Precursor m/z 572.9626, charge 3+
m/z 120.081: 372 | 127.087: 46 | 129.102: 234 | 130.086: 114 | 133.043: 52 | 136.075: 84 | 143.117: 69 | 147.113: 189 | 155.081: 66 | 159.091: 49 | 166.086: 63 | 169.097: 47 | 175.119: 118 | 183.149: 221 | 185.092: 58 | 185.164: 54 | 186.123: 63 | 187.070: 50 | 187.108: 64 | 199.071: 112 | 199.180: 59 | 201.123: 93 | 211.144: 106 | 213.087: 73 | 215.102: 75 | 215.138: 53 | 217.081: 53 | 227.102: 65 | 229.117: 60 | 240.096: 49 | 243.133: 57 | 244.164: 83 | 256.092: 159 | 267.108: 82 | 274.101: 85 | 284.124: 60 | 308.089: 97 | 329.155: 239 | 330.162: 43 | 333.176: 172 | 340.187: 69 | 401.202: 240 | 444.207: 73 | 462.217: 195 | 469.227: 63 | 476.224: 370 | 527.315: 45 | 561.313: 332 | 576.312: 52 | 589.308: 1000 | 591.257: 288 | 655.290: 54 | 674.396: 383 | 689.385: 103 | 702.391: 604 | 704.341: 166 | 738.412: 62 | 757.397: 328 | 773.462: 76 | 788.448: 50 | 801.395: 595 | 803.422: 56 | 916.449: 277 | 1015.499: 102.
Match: RGDFLIVDPIEEGEK
P(correct): 99%
Next best: none in contention
Modifications: none
Chemical formula: C76H121N19O26
Intensity explained: 70%
Backbone bonds with an ion: 10 of 14
Protein: Probable RNA-binding protein EIF1AD (Eif1ad, Q3THJ3)
Species: Mus musculus
Observed mass: 1715.866 Da
Peak annotations: 147.113: y1, 333.176: y3, 462.217: y4, 591.257: y5, 704.341: y6, 801.395: y7, 401.202: y7 2+, 1015.499: y9, 329.155: b3, 476.224: b4, 589.308: b5, 702.391: b6, 129.102: y1-H2O, 130.086: y1-NH3, 444.207: y4-H2O, 561.313: a5, 674.396: a6, 183.149: int(PI-CO), 185.092: int(DP-CO), 187.070: int(EG), 187.108: int(VD-CO), 211.144: int(PI), 213.087: int(DP), 215.102: int(VD), 215.138: int(IE-CO), 243.133: int(IE), 340.187: int(PIE), 469.227: int(PIEE), 655.290: int(PIEEGE), 120.081: imm(F)

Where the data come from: Sampled organism(s): Mus musculus. Digestion protease: trypsin. Instrument used: Q Exactive HF. Fragmentation used: HCD.